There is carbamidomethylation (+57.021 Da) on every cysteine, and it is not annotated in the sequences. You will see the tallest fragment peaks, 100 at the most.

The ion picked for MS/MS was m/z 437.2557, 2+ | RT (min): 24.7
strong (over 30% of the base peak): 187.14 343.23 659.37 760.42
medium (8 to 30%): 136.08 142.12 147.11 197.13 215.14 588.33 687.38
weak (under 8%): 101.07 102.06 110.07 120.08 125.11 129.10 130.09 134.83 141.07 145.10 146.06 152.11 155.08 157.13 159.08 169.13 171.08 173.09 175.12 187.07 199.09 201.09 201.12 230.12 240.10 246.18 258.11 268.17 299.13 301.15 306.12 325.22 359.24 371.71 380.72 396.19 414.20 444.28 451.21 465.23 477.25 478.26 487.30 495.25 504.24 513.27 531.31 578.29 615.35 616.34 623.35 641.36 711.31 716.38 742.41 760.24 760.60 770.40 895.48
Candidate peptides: {"ITAGSTPVK": 0.99}
Mods: none
Chemical formula: C38H68N10O13
Monoisotopic mass: 872.4967 Da
Matched intensity: 73%
Backbone bonds with an ion: 8 of 8
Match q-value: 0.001
Protein match: Uncharacterized protein (RvY_09802-1, A0A1D1VJL3)
Neutral mass: 872.497 Da
Peak annotations:
129.10: y1-18
130.09: y1-17
145.10: internal TA-28
147.11: y1
155.08: internal TA-18
173.09: internal TA
187.14: a2
197.13: b2-18
215.14: b2
230.12: internal TAG
246.18: y2
268.17: b3-18
325.22: y3-18
343.23: y3
371.71: y8-18^2+
380.72: y8^2+
444.28: y4
531.31: y5
588.33: y6
641.36: y7-18
659.37: y7
742.41: y8-18
760.42: y8

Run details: The study's record names Ramazzottius varieornatus and Hypsibius exemplaris. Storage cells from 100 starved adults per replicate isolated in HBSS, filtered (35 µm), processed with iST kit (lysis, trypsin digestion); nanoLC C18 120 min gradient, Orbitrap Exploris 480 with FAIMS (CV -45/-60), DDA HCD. The sample: material: storage cells; treatment: starved 48 h. Cleavage enzyme: trypsin. The fragmentation method was HCD, and the measurements were made on Orbitrap Exploris 480.